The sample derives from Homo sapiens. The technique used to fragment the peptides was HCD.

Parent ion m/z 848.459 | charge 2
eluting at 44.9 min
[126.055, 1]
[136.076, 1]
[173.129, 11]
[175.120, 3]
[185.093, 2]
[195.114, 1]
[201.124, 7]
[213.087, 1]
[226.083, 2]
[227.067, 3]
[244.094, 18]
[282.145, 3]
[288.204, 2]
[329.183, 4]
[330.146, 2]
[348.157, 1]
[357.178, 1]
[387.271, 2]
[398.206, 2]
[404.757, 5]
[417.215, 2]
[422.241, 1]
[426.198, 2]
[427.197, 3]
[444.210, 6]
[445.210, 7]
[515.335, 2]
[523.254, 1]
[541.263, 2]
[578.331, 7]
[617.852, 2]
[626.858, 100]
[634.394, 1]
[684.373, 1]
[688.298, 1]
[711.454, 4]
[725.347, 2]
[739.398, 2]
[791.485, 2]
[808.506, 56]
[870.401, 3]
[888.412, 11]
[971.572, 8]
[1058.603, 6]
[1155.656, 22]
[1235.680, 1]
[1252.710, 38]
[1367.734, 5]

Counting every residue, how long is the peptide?
Length: 15 residues.

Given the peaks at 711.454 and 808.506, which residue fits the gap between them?
The step is 97.052; proline (P) has residue mass 97.053 and matches it.

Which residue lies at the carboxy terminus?
Arginine, written R.

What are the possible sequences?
{"SLQDPPSYPPVQVIR": 0.99}

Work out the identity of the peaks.
imm. Y (136.076) | a(2) (173.129) | y(1) (175.120) | internal PS (185.093) | internal PP (195.114) | b(2) (201.124) | internal DP (213.087) | internal QD (244.094) | internal PPS (282.145) | y(2) (288.204) | b(3) (329.183) | internal PSY-H2O (330.146) | internal PSY (348.157) | internal LQD (357.178) | y(3) (387.271) | y(7)^2 (404.757) | internal PPVQ (422.241) | b(4)-H2O (426.198) | b(4) (444.210) | internal PPSY (445.210) | y(4) (515.335) | b(5)-H2O (523.254) | b(5) (541.263) | y(10)^2 (578.331) | y(11)-H2O^2 (617.852) | y(11)^2 (626.858) | internal PPVQVI (634.394) | y(12)^2 (684.373) | y(6) (711.454) | b(7) (725.347) | y(13)-H2O^2 (739.398) | y(7)-NH3 (791.485) | y(7) (808.506) | b(8)-H2O (870.401) | b(8) (888.412) | y(8) (971.572) | y(9) (1058.603) | y(10) (1155.656) | y(11)-NH3 (1235.680) | y(11) (1252.710) | y(12) (1367.734)

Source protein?
Transmembrane protein 44 (TMEM44, Q2T9K0), residues 406 to 420.

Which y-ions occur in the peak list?
y1, y2, y3, y4, y6, y7, y8, y9, y10, y11 and y12.

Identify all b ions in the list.
b2, b3, b4, b5, b7 and b8.

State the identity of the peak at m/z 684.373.
Peak at m/z 684.373, assigned y(12)^2: the last 12 residues (DPPSYPPVQVIR), charge 2+.